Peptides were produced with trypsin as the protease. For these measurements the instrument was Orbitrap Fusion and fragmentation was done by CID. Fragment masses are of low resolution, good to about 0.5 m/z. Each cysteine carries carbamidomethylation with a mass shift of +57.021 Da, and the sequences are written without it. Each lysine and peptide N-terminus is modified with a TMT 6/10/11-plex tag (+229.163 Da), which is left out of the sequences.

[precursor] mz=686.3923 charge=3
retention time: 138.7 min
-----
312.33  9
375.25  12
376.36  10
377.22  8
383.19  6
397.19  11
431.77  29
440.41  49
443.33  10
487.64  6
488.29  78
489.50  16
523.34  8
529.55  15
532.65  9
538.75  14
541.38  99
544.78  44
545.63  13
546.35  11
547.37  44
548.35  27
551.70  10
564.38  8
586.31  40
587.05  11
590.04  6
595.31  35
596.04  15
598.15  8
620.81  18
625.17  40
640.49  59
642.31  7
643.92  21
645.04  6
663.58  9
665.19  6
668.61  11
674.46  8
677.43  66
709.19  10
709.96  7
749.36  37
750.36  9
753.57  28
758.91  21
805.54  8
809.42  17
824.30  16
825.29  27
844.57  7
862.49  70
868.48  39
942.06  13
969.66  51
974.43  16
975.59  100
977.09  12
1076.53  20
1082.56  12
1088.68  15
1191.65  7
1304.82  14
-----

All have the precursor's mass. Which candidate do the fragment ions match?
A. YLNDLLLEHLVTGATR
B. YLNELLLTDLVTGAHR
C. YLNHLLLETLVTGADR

B; YLNELLLTDLVTGAHR. The counts of b and y ions that match are 3 for A, 18 for B and 4 for C.

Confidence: very high, 99%
Peaks accounted for: 312.33 (y(2)), 383.19 (y(3)), 440.41 (y(4)), 541.38 (y(5)), 640.49 (y(6)), 753.57 (y(7)), 868.48 (y(8)), 969.66 (y(9)), 1082.56 (y(10)), 749.36 (b(4)), 862.49 (b(5)), 975.59 (b(6)), 1088.68 (b(7)), 595.31 (b(8)²⁺), 1304.82 (b(9)), 758.91 (b(11)²⁺), 942.06 (b(15)²⁺), 523.34 (y(5)-H2O), 824.30 (y(15)-H2O²⁺), 844.57 (b(5)-H2O), 750.36 (b(4)+i)